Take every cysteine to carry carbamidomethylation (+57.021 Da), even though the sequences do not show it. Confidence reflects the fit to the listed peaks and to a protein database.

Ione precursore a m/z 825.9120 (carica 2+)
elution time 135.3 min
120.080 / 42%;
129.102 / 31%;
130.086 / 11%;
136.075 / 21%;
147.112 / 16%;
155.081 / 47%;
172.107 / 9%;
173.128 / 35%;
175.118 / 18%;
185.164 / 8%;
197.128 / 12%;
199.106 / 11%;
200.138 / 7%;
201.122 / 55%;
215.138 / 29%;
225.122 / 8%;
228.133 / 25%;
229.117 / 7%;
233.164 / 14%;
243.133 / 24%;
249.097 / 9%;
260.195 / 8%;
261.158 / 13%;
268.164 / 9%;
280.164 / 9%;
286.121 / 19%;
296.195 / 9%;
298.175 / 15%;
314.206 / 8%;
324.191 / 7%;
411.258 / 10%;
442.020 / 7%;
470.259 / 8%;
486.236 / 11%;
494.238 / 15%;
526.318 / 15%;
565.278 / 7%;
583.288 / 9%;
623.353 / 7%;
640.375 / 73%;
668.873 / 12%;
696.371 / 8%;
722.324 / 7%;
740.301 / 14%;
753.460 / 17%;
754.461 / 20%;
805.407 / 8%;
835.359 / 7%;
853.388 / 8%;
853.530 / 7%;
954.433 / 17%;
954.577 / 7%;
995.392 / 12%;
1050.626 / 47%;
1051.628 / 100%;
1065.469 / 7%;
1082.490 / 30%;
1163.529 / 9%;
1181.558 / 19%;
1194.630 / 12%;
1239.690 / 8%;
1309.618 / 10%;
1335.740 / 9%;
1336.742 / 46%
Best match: ELVQVQTLMDSMTR [99%]
Mods: none; Mass error: -1.4 ppm; Intensity explained: 19%; Bond coverage: 9 of 13; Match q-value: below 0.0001; Measured neutral mass: 1649.809 Da
Peak annotations:
120.080 / 42% = unassigned;
129.102 / 31% = unassigned;
130.086 / 11% = unassigned;
136.075 / 21% = unassigned;
147.112 / 16% = unassigned;
155.081 / 47% = unassigned;
172.107 / 9% = unassigned;
173.128 / 35% = unassigned;
175.118 / 18% = y1;
185.164 / 8% = unassigned;
197.128 / 12% = unassigned;
199.106 / 11% = unassigned;
200.138 / 7% = unassigned;
201.122 / 55% = unassigned;
215.138 / 29% = a2;
225.122 / 8% = b2-H2O;
228.133 / 25% = unassigned;
229.117 / 7% = unassigned;
233.164 / 14% = unassigned;
243.133 / 24% = b2;
249.097 / 9% = unassigned;
260.195 / 8% = unassigned;
261.158 / 13% = unassigned;
268.164 / 9% = unassigned;
280.164 / 9% = unassigned;
286.121 / 19% = unassigned;
296.195 / 9% = unassigned;
298.175 / 15% = unassigned;
314.206 / 8% = a3;
324.191 / 7% = b3-H2O;
411.258 / 10% = unassigned;
442.020 / 7% = unassigned;
470.259 / 8% = b4;
486.236 / 11% = unassigned;
494.238 / 15% = y4;
526.318 / 15% = unassigned;
565.278 / 7% = unassigned;
583.288 / 9% = unassigned;
623.353 / 7% = unassigned;
640.375 / 73% = unassigned;
668.873 / 12% = unassigned;
696.371 / 8% = unassigned;
722.324 / 7% = unassigned;
740.301 / 14% = y6;
753.460 / 17% = unassigned;
754.461 / 20% = unassigned;
805.407 / 8% = unassigned;
835.359 / 7% = unassigned;
853.388 / 8% = y7;
853.530 / 7% = unassigned;
954.433 / 17% = y8;
954.577 / 7% = unassigned;
995.392 / 12% = unassigned;
1050.626 / 47% = unassigned;
1051.628 / 100% = unassigned;
1065.469 / 7% = y9-NH3;
1082.490 / 30% = y9;
1163.529 / 9% = unassigned;
1181.558 / 19% = y10;
1194.630 / 12% = unassigned;
1239.690 / 8% = unassigned;
1309.618 / 10% = y11;
1335.740 / 9% = unassigned;
1336.742 / 46% = unassigned
Likely co-fragmented peptide: TVIPGMPTVIPPGLTR, 2+, precursor 824.98. Ions: b2 201.122, b4 411.258, y6 640.375, b7 696.371, y7 753.460, y10 1050.626, y13 1335.740

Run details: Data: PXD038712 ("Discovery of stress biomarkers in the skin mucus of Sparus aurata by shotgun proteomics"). The sample was sourced from Sparus aurata. The digesting enzyme was trypsin. Mass spectrometer used: Q Exactive.